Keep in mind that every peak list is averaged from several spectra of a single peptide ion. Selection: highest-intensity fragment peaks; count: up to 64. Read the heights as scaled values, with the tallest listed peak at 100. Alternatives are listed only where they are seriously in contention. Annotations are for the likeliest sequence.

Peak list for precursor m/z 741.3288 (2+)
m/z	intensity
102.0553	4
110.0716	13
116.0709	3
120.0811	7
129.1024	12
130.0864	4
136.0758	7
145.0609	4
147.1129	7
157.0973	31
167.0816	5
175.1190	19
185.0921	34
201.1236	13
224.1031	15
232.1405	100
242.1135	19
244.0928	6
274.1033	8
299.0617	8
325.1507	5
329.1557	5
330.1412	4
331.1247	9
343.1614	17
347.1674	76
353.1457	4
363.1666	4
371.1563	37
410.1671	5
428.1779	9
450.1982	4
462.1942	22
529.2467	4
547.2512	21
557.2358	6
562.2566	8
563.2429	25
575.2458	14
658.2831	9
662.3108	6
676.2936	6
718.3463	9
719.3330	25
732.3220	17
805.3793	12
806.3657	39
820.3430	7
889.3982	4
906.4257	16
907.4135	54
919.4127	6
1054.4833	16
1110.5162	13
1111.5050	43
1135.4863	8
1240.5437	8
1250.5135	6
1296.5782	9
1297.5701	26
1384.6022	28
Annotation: 102.06 imm(E), 120.08 imm(F), 145.06 int SG, 157.10 a2, 167.08 b2-H2O, 175.12 y1, 185.09 b2, 201.12 int VT, 224.10 b3-H2O, 232.14 y2, 242.11 b3, 244.09 int GEG, 274.10 int SGE, 329.16 y3-H2O, 330.14 y3-NH3, 331.12 int SGEG, 343.16 a4, 347.17 y3, 353.15 b4-H2O, 371.16 b4, 410.17 b5-H2O, 428.18 b5, 462.19 y4, 547.25 y11-H2O 2+, 557.24 b6-H2O, 563.24 y5, 575.25 b6, 658.28 b7-H2O, 662.31 y6, 676.29 b7, 719.33 y7, 732.32 precursor-H2O 2+, 806.37 y8, 820.34 b9, 889.40 y9-H2O, 907.41 y9, 919.41 b10, 1054.48 y10, 1111.51 y11, 1135.49 b12, 1240.54 y12, 1250.51 b13, 1297.57 y13, 1384.60 y14
Rank 1: PSGEGFTSGVTN[+0.9840]N[+0.9840]GR [99%]
Mods: deamidation on N12 and deamidation on N13
Monoisotopic mass: 1480.6430 Da
Intensity explained: 86%
Bond coverage: 14 of 14
Protein: Outer membrane porin C (ompC, P06996)
Species: Escherichia coli
Residues the ladder does not order: none

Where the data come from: Sample source (organism): Escherichia coli. Fragmentation used: HCD.